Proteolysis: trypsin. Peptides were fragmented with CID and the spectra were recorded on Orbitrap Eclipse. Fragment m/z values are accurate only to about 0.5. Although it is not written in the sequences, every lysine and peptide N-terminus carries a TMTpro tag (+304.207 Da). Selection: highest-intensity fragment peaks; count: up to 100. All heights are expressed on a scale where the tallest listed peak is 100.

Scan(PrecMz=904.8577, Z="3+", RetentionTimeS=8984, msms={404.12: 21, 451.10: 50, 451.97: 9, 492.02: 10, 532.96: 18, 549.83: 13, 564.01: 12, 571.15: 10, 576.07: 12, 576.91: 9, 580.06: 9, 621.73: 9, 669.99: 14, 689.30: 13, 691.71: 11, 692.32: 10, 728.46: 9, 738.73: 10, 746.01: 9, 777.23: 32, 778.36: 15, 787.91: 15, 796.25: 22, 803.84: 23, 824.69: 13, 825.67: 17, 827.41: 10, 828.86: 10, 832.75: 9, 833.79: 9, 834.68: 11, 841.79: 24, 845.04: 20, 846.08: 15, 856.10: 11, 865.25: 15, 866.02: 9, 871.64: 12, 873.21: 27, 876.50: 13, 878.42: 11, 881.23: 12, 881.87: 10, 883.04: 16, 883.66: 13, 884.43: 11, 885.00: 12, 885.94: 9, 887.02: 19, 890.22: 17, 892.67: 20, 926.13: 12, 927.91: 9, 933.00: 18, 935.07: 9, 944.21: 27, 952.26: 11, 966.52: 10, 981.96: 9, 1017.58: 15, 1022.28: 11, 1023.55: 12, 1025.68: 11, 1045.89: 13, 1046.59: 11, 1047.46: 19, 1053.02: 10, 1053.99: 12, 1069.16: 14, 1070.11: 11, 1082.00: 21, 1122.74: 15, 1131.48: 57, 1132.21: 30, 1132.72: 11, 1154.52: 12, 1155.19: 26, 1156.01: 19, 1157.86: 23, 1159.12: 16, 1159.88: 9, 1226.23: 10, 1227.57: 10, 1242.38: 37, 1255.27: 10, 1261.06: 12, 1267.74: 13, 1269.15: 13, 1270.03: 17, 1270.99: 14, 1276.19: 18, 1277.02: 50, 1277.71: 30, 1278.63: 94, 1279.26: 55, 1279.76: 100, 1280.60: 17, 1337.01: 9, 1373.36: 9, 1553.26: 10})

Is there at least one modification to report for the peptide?
No, none.

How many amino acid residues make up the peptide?
Its length is 16 residues.

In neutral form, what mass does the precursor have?
The m/z less the proton mass (1.00728), all multiplied by 3, is 2711.551 Da.

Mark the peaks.
451.10  y1 +K
883.66  y2 +K
777.23  y8++
833.79  y9++ +I
1069.16  y13++
1155.19  y15++ +GD
404.12  b1 +V
576.07  b3 +GD
1131.48  b15++
451.97  y1 iso1

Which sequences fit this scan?
1) VGDEVEIIGLQEENKK	99%

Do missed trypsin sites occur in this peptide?
1; cleavage was missed after K15.

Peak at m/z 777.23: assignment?
m/z: 777.23 | Ion: y8++ | Description: the last 8 residues (GLQEENKK), charge 2+

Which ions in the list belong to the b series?
b1, b3 and b15.

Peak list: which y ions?
y1, y2, y8, y9, y13 and y15.